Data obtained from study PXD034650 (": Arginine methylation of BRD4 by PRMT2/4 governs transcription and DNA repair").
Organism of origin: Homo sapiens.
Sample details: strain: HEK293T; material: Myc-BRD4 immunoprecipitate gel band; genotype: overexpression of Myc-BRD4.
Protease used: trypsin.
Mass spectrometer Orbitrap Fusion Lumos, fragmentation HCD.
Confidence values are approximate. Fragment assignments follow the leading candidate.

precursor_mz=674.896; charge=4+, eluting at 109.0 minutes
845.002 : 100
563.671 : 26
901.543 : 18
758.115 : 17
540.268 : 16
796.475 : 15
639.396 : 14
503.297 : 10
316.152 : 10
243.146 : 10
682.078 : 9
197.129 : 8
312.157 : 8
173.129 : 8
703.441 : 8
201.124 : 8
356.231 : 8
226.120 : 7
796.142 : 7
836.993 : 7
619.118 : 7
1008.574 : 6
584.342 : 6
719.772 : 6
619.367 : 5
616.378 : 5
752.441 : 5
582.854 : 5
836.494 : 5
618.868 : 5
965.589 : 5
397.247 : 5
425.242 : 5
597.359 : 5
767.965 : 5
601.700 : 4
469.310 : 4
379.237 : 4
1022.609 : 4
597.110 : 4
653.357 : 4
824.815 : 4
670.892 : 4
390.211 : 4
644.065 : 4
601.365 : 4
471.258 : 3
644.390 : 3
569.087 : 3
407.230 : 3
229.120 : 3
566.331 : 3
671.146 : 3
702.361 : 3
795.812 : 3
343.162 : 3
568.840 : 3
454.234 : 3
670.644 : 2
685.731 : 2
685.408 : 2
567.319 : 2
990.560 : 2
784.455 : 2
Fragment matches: 173.129 [int LS-CO] | 197.129 [a2+] | 201.124 [int LS] | 229.120 [int LD] | 243.146 [y4-H2O++] | 312.157 [b3+] | 316.152 [int SLD] | 343.162 [int DIN] | 356.231 [int INK] | 390.211 [y3+] | 397.247 [a4+] | 407.230 [b4-H2O+] | 425.242 [b4+] | 471.258 [int DINK] | 503.297 [y4+] | 540.268 [b5+] | 563.671 [y15+++] | 582.854 [y10++] | 597.110 [y21++++] | 597.359 [y21++++ M+1] | 601.365 [y16+++] | 601.700 [y16+++ M+1] | 616.378 [y5+] | 618.868 [y22++++] | 619.118 [y22++++ M+1] | 619.367 [y22++++ M+2] | 639.396 [y11++] | 644.065 [y17+++] | 653.357 [b6+] | 670.644 [p-NH3++++] | 670.892 [p-NH3++++ M+1] | 671.146 [p-NH3++++ M+2] | 682.078 [y18+++] | 703.441 [y12++] | 719.772 [y19+++] | 758.115 [y20+++] | 767.965 [y13++] | 795.812 [y21+++] | 796.142 [y21+++ M+1] | 796.475 [y14++] | 824.815 [y22+++] | 836.494 [y15-NH3++] | 836.993 [y15-NH3++ M+1] | 845.002 [y15++] | 901.543 [y16++] | 965.589 [y17++] | 990.560 [b9-H2O+] | 1008.574 [b9+] | 1022.609 [y18++]
Call: [Gln->pyro-Glu]-QLSLDINKLPGEKLGRVVHIIQSR (confident)
Chemical formula: C120H206N36O34
Intensity explained: 89%
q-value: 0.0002
Protein's organism: Homo sapiens
Measured neutral mass: 2695.555 Da
Order taken from the database: Q1-L2, G15-H19, Q22-R24